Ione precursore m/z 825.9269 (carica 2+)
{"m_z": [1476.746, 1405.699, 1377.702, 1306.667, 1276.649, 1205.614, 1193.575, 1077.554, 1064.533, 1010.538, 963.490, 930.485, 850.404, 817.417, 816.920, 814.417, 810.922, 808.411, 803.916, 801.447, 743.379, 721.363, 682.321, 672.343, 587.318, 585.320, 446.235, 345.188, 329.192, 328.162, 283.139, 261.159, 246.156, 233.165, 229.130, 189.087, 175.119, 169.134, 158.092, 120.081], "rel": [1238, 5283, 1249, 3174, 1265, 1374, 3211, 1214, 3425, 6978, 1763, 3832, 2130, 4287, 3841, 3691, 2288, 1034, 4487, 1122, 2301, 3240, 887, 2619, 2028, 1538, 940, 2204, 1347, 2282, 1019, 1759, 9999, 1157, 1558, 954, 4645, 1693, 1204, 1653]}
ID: STRIETLEFQAEAR
Match confidence: 99%
Other candidates: none found
Modifications: none
Elemental formula: C70H115N21O25
Calculated mass: 1649.8373 Da
Backbone bonds with an ion: 12 of 13
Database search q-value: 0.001
Protein: Chaperone protein HtpG (htpG, Q0RIP0)
Species: Frankia alni
Fragment annotation:
immonium F: 120.081
y_1-NH3: 158.092
y_1: 175.119
b_2: 189.087
y_2-NH3: 229.130
y_2: 246.156
b_3-NH3: 328.162
b_3: 345.188
y_4: 446.235
b_5: 587.318
y_6: 721.363
b_7: 801.447
p-H2O 2+: 816.920
p-NH3 2+: 817.417
y_7: 850.404
b_8: 930.485
y_8: 963.490
y_9: 1064.533
b_9: 1077.554
y_10: 1193.575
b_10: 1205.614
b_11: 1276.649
y_11: 1306.667
a_12: 1377.702
b_12: 1405.699
b_13: 1476.746

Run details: The sample comes from Frankia alni ACN14a. Sample details: strain: ACN14a. Digested with trypsin. Spectra were acquired on Q Exactive.